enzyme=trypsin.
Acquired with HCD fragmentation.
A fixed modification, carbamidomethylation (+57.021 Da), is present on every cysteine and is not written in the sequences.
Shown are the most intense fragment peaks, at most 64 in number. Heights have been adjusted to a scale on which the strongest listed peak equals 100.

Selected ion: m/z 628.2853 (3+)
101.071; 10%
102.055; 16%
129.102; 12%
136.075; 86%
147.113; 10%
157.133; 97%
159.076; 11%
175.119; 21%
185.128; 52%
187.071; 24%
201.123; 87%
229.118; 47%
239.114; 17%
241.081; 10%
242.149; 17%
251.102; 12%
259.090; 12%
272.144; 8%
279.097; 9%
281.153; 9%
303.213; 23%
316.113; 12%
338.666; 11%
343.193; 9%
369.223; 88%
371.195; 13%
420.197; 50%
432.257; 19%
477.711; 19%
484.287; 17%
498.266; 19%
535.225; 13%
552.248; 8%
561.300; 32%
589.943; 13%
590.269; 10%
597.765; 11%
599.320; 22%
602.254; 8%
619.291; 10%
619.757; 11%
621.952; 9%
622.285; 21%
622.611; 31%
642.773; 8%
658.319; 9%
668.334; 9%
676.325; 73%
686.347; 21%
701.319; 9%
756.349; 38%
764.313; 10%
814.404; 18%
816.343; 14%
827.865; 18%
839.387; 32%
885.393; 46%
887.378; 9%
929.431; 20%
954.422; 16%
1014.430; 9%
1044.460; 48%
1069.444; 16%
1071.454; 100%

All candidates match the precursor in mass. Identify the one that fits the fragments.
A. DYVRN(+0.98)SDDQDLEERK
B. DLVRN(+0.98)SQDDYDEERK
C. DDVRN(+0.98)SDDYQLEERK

B, which is DLVRN(+0.98)SQDDYDEERK.

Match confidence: high, 99%
Peak assignments: 101.071 = immonium Q, 102.055 = immonium E, 129.102 = y1-H2O, 136.075 = immonium Y, 147.113 = y1, 201.123 = a2, 229.118 = b2, 241.081 = int. EE-H2O, 251.102 = int. DY-CO, 259.090 = int. EE, 272.144 = y4-H2O 2+, 279.097 = int. DY, 281.153 = y4 2+, 303.213 = y2, 338.666 = y5 2+, 420.197 = y6 2+, 432.257 = y3, 477.711 = y7 2+, 484.287 = b4, 535.225 = y8 2+, 552.248 = y13 3+, 561.300 = y4, 589.943 = y14 3+, 599.320 = b5, 622.285 = parent-H2O 3+, 622.611 = parent-NH3 3+, 642.773 = y10 2+, 658.319 = y5-H2O, 668.334 = b6-H2O, 676.325 = y5, 686.347 = b6, 814.404 = b7, 827.865 = y13 2+, 839.387 = y6, 929.431 = b8, 954.422 = y7, 1044.460 = b9, 1069.444 = y8